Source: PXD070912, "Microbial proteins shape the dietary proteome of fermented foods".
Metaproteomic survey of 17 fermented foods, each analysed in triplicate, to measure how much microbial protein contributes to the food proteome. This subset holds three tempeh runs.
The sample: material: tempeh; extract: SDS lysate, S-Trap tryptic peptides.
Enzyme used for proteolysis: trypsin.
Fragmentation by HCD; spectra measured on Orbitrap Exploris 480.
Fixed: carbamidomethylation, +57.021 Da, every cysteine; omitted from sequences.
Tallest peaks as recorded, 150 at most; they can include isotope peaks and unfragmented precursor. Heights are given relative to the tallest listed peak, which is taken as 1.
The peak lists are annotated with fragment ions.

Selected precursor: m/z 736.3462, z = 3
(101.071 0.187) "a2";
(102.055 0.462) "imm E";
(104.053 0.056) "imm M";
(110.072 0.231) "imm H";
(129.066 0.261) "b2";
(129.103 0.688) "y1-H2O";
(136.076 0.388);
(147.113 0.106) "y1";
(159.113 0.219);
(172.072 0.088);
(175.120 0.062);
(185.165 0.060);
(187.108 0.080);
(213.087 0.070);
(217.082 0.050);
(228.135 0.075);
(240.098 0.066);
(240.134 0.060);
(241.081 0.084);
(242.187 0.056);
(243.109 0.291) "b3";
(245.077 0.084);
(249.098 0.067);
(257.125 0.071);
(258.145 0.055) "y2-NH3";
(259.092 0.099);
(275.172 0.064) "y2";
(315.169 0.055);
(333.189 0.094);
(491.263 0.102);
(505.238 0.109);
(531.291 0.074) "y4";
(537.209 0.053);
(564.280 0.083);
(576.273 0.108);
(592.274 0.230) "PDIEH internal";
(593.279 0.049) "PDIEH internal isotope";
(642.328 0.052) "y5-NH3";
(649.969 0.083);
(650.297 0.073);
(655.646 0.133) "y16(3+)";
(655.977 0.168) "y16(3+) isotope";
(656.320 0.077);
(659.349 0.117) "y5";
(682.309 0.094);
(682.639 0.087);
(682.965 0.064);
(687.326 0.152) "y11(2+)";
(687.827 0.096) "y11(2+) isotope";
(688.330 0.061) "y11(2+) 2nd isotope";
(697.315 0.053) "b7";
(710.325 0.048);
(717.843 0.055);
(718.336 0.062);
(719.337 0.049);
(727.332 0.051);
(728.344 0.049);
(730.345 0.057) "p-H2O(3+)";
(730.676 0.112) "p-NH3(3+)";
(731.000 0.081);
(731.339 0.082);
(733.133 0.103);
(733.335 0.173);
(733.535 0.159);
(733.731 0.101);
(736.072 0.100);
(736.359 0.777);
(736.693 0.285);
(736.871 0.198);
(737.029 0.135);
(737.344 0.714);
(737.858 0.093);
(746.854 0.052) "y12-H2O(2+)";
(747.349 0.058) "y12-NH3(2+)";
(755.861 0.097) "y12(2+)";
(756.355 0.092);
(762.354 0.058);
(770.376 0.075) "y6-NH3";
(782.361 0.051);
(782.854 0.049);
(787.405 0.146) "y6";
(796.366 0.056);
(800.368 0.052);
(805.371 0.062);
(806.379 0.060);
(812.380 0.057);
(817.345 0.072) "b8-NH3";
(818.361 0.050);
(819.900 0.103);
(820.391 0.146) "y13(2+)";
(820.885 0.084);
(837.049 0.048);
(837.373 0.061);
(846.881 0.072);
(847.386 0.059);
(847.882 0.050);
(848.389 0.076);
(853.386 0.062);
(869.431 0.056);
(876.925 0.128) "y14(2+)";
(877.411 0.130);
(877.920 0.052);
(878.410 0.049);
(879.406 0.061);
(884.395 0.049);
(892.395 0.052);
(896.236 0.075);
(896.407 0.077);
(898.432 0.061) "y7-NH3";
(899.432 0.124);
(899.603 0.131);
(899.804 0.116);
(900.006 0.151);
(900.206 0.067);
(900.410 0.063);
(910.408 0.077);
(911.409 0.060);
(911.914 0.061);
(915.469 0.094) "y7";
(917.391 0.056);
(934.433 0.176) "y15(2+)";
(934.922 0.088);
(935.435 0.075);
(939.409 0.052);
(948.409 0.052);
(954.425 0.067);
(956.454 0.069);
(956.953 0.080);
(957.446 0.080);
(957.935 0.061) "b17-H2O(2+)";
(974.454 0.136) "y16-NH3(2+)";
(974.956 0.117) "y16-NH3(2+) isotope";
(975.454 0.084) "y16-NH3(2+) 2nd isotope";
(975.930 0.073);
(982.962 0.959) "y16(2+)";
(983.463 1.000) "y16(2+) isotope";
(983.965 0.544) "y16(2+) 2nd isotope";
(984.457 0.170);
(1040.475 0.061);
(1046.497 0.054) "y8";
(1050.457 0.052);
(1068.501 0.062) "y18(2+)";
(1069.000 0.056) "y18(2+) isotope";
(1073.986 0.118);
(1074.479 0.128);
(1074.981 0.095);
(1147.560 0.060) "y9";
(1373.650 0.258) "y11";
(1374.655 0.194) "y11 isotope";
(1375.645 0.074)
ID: AGNPDIEHPETMQQQQQQK
Estimated confidence: 99%
Could also be: n/a
Elemental formula: C90H143N29O34S
Theoretical neutral mass: 2206.0073 Da
Cleavages seen: 16 of 18
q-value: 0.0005
Cleavage: one end was not made by the enzyme
Stretches of unproven order: P9-E10